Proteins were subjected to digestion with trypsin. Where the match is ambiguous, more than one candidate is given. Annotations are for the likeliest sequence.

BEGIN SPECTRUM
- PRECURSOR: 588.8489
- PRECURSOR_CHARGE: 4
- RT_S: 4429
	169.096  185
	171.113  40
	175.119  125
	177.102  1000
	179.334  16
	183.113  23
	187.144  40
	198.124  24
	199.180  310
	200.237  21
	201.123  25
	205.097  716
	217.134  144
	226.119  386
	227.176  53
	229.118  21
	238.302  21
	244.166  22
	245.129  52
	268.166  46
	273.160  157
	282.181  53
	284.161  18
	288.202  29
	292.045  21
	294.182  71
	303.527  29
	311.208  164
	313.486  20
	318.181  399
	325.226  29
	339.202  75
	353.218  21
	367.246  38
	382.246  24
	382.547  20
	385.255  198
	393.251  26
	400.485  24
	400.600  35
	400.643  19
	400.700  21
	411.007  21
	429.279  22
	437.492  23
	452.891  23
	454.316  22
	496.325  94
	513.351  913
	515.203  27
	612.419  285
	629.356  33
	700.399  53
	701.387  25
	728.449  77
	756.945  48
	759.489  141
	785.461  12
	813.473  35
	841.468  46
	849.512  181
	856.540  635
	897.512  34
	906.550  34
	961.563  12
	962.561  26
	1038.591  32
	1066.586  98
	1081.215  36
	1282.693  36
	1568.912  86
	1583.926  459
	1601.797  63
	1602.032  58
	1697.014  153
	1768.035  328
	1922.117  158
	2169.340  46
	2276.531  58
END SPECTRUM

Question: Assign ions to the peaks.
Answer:
m/z 513.35: y4
m/z 612.42: y5 +V
m/z 759.49: y6 +F
m/z 856.54: y7 +P
m/z 700.40: y11^2
m/z 756.95: y12^2 +L
m/z 1583.93: y13 +A
m/z 1697.01: y14 +L
m/z 1768.04: y15 +A
m/z 1922.12: y17 +GP
m/z 961.56: y17^2
m/z 205.10: b2 +GF
m/z 318.18: b3 +L
m/z 496.33: y4-NH3
m/z 177.10: a2
m/z 169.10: internal-PA
m/z 171.11: internal-LG
m/z 199.18: internal-LL-CO
m/z 217.13: internal-PF-CO
m/z 226.12: internal-GPA
m/z 227.18: internal-LL
m/z 245.13: internal-PF
m/z 268.17: internal-LGP
m/z 282.18: internal-PAL
m/z 339.20: internal-LGPA
m/z 353.22: internal-PALA
m/z 367.25: internal-PIR
m/z 454.32: internal-LALR

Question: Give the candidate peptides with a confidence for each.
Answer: {"GFLLGPALALRLNC[Carbamidomethyl]PFVPIRK": "99%"}